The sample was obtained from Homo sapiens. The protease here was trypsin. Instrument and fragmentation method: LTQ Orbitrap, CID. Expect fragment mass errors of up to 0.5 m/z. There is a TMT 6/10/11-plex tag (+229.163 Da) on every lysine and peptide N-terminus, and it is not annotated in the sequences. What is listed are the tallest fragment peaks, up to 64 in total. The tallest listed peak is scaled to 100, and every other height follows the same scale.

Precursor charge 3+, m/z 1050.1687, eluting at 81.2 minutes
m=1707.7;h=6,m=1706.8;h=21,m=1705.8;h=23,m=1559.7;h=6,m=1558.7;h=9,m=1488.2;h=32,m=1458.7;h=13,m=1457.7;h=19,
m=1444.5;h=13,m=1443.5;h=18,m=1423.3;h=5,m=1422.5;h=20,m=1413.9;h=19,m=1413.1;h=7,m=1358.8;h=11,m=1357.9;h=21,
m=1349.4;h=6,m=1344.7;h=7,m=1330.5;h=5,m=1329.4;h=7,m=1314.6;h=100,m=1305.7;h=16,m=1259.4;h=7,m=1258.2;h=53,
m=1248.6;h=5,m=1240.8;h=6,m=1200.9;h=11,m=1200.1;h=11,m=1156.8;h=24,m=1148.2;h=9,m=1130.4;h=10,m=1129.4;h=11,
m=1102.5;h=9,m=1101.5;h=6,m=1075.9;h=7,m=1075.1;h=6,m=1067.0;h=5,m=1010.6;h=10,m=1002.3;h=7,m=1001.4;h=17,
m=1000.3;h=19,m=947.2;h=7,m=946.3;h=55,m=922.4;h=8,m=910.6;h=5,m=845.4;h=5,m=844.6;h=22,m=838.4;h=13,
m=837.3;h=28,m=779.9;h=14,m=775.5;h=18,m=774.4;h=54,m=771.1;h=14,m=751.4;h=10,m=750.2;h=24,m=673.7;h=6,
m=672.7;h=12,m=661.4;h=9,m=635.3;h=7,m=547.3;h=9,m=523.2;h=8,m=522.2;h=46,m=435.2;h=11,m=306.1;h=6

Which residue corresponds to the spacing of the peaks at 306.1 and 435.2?
For a gap of 129.1, the match is glutamate (E), with residue mass 129.0.

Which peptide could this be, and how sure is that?
AFVNLPTENELTFNAEEYSDISEMR (0.99)

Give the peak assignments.
y2 (306.1), y3 (435.2), y4 (522.2), y4 13C (523.2), b3 (547.3), y5 (635.3), b4 (661.4), b10 2+ (672.7), y6 (750.2), y6 13C (751.4), b5 (774.4), b5 13C (775.5), b12 2+ (779.9), y7 (837.3), y7 13C (838.4), b13-H2O 2+ (844.6), b14 2+ (910.6), b15 2+ (946.3), y8 (1000.3), b16 2+ (1010.6), b17 2+ (1075.1), b8 (1101.5), y9 (1129.4), b18 2+ (1156.8), b19 2+ (1200.1), b20-H2O 2+ (1248.6), b21 2+ (1314.6), y11 (1329.4), y11 13C (1330.5), b10 (1344.7), b22 2+ (1357.9), b23-H2O 2+ (1413.1), b23 2+ (1422.5), y12 (1443.5), y12 13C (1444.5), b11 (1457.7), b11 13C (1458.7), b12 (1558.7), b12 13C (1559.7), b13 (1705.8), b13 13C (1706.8)

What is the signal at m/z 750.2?
m/z 750.2 is labelled y6, which refers to the last 6 residues (DISEMR), charge 1+.

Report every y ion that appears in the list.
y2, y3, y4, y5, y6, y7, y8, y9, y11 and y12.

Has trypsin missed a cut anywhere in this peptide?
No missed sites.